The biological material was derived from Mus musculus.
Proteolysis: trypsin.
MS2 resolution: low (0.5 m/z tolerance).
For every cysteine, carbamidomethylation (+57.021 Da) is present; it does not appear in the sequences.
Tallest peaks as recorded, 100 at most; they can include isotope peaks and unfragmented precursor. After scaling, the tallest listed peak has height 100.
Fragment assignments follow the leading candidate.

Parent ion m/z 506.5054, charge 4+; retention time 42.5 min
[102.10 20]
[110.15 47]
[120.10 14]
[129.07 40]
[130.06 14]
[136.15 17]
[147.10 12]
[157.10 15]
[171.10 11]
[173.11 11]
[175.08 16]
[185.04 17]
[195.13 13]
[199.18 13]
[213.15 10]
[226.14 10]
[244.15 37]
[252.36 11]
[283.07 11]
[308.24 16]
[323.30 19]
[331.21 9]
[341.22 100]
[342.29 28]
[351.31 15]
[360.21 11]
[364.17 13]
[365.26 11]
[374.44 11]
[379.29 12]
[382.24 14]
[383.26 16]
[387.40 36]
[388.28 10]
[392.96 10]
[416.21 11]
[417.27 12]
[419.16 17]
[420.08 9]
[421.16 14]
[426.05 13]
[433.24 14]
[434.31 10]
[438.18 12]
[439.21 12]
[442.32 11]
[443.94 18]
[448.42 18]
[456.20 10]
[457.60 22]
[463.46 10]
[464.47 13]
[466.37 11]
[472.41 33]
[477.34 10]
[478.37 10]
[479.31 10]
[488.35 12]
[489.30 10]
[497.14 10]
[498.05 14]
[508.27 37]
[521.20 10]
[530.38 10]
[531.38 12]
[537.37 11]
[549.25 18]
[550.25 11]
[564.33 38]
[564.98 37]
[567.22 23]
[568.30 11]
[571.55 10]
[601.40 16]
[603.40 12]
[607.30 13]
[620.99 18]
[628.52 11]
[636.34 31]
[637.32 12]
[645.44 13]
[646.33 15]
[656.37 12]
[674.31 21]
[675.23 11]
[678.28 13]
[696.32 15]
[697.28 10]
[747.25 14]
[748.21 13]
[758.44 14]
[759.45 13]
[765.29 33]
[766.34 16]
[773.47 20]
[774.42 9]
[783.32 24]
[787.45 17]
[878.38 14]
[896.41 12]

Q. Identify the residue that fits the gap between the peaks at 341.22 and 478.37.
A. The gap is 137.15, which matches histidine (H), residue mass 137.06.

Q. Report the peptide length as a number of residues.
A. 19 amino acid residues.

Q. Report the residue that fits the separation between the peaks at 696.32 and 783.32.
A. The gap comes to 87.00. The residue that fits is serine (S), residue mass 87.03.

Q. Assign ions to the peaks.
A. 147.10: y(1) +K; 244.15: y(2) +P; 341.22: y(3) +P; 478.37: y(4) +H; 636.34: y(6) +GT; 387.40: y(7)²⁺ +H; 472.41: y(9)²⁺ +GL; 564.33: y(11)²⁺ +LA; 620.99: y(12)²⁺ +L; 382.24: b(3) +EDH; 567.22: b(5) +GQ; 696.32: b(6) +E; 783.32: b(7) +S; 896.41: b(8) +L; 129.07: y(1)-H2O; 226.14: y(2)-H2O; 364.17: b(3)-H2O; 421.16: b(4)-H2O; 549.25: b(5)-H2O; 678.28: b(6)-H2O; 765.29: b(7)-H2O; 878.38: b(8)-H2O; 102.10: a(1); 773.47: y(7) or b(15)²⁺; 110.15: imm H; 568.30: b(5) 13C; 637.32: y(6) 13C; 766.34: b(7)-H2O 13C

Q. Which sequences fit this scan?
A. EDHGQESLLAGLHGTHPPK, firm, 99%

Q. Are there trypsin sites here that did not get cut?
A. Missed sites: 0.

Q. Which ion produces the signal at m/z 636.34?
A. The signal at m/z 636.34 is annotated y(6): the last 6 residues (GTHPPK), charge 1+.

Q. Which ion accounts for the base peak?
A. That's y(3) at m/z 341.22, in other words the last 3 residues (PPK), charge 1+.

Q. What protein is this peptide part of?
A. Zinc finger protein 691 (Znf691, Q3TDE8), residues 37 to 55 (other genes whose proteins hold it: 1).